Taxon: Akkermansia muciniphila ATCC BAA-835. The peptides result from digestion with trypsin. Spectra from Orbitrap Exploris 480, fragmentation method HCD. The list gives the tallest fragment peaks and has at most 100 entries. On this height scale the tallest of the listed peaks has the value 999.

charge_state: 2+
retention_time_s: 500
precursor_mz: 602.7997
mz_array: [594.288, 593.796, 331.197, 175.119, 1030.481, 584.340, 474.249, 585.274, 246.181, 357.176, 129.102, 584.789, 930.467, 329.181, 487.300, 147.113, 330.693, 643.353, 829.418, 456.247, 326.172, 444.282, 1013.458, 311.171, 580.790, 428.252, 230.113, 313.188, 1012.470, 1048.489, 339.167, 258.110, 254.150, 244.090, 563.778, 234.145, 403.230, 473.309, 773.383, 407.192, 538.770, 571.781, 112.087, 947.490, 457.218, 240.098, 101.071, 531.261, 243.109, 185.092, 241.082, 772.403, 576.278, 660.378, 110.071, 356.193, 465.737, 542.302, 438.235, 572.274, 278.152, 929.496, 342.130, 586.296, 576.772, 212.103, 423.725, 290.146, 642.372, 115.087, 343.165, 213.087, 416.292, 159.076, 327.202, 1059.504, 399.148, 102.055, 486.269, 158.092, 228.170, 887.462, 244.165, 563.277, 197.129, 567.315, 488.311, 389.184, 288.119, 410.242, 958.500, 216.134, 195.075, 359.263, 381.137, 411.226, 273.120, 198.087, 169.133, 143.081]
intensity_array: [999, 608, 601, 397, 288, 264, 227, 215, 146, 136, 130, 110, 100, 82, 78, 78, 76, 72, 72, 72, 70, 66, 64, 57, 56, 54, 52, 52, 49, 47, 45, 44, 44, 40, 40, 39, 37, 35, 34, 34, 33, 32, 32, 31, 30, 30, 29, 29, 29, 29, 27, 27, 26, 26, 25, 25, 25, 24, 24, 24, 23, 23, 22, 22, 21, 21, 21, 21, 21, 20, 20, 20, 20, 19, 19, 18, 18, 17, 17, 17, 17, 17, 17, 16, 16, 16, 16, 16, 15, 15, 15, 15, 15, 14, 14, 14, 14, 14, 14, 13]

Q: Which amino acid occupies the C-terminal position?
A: Arginine (R).

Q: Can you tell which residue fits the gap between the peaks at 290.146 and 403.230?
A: The gap comes to 113.084. The residue that fits is leucine or isoleucine (L/I), residue mass 113.084.

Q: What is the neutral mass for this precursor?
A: By the relation M = (m/z − 1.00728) × 2, M is 1203.585 Da.

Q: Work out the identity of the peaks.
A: a(1) at 101.07; E immonium at 102.06; R-NH3 immonium at 112.09; y(1)-NH3 at 158.09; internal-TG at 159.08; y(1) at 175.12; a(2) at 230.11; b(2)-H2O at 240.10; b(2)-NH3 at 241.08; b(2) at 258.11; y(2)-NH3 at 273.12; internal-ETG at 288.12; y(2) at 290.15; y(5)++ at 330.69; b(3)-NH3 at 342.13; b(4)-NH3 at 399.15; y(3) at 403.23; y(7)++ at 423.73; y(8)-NH3++ at 465.74; y(8)++ at 474.25; internal-TRLD at 486.27; y(9)++ at 538.77; y(4)-NH3 at 542.30; prec-H2O++ at 593.80; prec-NH3++ at 594.29; y(5)-H2O at 642.37; y(5)-NH3 at 643.35; y(5) at 660.38; y(7)-NH3 at 829.42; y(8)-NH3 at 930.47; y(8) at 947.49; b(9)-H2O at 1012.47; b(9)-NH3 at 1013.46; b(9) at 1030.48; y(9)-NH3 at 1059.50

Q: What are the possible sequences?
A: QETGETRLDR (0.99)

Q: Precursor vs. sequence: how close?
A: Calculated m/z 602.7995 implies an error of +0.4 ppm.

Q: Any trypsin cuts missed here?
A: 1, after R7.